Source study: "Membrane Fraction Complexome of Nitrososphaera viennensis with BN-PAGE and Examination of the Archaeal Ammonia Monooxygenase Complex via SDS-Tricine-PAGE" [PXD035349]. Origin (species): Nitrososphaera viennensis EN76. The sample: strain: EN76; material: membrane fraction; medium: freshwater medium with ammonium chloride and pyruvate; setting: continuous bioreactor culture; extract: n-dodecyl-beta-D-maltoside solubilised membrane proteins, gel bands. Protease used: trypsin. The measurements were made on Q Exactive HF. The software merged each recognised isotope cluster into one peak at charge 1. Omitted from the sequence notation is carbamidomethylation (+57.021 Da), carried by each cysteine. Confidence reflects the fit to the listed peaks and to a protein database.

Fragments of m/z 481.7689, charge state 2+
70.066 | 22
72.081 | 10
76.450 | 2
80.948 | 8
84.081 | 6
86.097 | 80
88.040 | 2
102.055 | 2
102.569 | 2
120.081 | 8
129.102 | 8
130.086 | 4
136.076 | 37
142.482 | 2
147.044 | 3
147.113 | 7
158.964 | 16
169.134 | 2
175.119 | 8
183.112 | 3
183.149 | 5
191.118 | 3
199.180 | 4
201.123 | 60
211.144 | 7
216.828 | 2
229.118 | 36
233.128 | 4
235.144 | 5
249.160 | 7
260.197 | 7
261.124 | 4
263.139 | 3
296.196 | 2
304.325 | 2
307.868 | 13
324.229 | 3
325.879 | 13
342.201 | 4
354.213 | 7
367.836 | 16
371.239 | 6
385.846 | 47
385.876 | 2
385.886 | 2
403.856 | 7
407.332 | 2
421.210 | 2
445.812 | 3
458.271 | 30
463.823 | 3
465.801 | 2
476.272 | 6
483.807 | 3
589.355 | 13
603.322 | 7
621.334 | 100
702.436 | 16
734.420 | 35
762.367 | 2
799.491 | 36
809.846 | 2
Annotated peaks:
ion	m/z
y1 +R	175.119
y3 +PV	371.239
y4 +S	458.271
y5 +Y	621.334
y6 +I	734.420
b2 +DL	229.118
b3 +I	342.201
y3-NH3	354.213
y5-H2O	603.322
a1	88.040
a2	201.123
immonium P	70.066
immonium V	72.081
immonium L/I	86.097
immonium Y	136.076
Candidates:
- DLIYSPVR [very high, 99%]
Molecular formula: C44H71N11O13; Calculated mass: 961.5233 Da; Mass error: -0.0 ppm; Share of listed intensity explained: 58%; Bonds covered: 5 of 7; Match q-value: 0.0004; Protein: Putative glycosyl transferase (NVIE_004350, A0A060HH04)